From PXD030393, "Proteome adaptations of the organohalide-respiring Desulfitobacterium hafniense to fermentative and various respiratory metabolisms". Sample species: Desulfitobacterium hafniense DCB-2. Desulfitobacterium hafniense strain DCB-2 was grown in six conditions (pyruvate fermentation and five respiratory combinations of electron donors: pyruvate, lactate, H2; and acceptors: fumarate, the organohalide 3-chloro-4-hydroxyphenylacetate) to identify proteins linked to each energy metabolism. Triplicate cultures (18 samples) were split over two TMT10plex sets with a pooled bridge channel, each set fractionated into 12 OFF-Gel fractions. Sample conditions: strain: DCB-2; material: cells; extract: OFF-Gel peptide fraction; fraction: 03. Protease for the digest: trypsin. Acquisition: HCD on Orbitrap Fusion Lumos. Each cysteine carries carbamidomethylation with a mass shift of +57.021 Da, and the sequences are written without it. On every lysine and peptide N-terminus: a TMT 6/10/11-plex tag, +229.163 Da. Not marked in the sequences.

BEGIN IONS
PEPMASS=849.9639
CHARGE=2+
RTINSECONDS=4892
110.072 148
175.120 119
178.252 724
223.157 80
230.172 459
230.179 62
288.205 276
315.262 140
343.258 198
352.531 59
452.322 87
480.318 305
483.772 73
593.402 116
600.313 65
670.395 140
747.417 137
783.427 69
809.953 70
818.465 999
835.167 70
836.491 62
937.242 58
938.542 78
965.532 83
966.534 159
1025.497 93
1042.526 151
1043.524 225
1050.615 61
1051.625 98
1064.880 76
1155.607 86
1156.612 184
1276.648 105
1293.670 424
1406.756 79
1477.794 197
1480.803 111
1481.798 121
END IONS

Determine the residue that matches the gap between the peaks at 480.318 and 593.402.
Here the gap is 113.084, a match for leucine or isoleucine (L/I) with its residue mass of 113.084.

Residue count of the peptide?
A total of 12 residues.

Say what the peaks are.
| m/z | ion |
|---|---|
| 110.072 | immonium H |
| 175.120 | y1 |
| 230.172 | whole tag |
| 288.205 | y2 |
| 315.262 | a1 |
| 343.258 | b1 |
| 452.322 | a2 |
| 480.318 | b2 |
| 593.402 | b3 |
| 670.395 | y6-CH4SO |
| 836.491 | b5 |
| 965.532 | b6 |
| 1042.526 | y9-CH4SO |
| 1155.607 | y10-CH4SO |

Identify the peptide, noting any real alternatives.
LHINEELM[Oxidation]GELR
ID confidence: 99%

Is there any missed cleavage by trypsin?
The peptide contains none.

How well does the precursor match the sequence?
The computed m/z is 849.9559; the error is therefore +9.4 ppm.

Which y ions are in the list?
y1 and y2.